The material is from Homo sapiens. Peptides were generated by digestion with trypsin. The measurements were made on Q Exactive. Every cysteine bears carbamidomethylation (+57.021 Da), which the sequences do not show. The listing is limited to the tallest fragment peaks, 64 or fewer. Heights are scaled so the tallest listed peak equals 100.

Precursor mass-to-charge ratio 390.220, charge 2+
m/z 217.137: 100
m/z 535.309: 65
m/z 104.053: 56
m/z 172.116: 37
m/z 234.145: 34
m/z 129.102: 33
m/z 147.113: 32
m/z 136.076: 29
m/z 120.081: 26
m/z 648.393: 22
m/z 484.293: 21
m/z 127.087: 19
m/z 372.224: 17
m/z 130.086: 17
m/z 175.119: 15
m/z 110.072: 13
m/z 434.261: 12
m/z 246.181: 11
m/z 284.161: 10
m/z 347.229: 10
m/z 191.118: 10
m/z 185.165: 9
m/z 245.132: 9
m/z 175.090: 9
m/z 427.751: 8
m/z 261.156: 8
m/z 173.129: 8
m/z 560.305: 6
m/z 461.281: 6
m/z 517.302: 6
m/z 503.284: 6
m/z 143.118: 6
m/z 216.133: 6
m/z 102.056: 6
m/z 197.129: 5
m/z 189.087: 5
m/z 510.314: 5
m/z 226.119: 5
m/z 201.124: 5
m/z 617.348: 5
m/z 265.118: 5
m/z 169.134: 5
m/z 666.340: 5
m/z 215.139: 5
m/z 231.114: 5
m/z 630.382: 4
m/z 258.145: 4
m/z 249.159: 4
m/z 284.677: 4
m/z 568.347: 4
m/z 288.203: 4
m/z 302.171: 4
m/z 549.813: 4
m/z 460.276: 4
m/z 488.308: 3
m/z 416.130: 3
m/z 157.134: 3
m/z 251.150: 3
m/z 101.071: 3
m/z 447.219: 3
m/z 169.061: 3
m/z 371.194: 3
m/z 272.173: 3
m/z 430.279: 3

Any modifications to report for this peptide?
No, none.

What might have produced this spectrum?
MITSLSK
P(correct): 99%

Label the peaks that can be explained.
104.053 -> imm(M), 129.102 -> y1-H2O, 130.086 -> y1-NH3, 147.113 -> y1, 173.129 -> int(SL-CO), 189.087 -> int(TS), 197.129 -> int(IT-H2O), 201.124 -> int(SL), 215.139 -> int(IT), 216.133 -> y2-H2O, 217.137 -> a2, 234.145 -> y2, 245.132 -> b2, 284.161 -> int(ITS-H2O), 302.171 -> int(ITS), 347.229 -> y3, 434.261 -> y4, 517.302 -> y5-H2O, 535.309 -> y5, 630.382 -> y6-H2O, 648.393 -> y6

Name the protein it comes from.
DNA replication licensing factor MCM2 (MCM2, P49736), residues 463 to 469.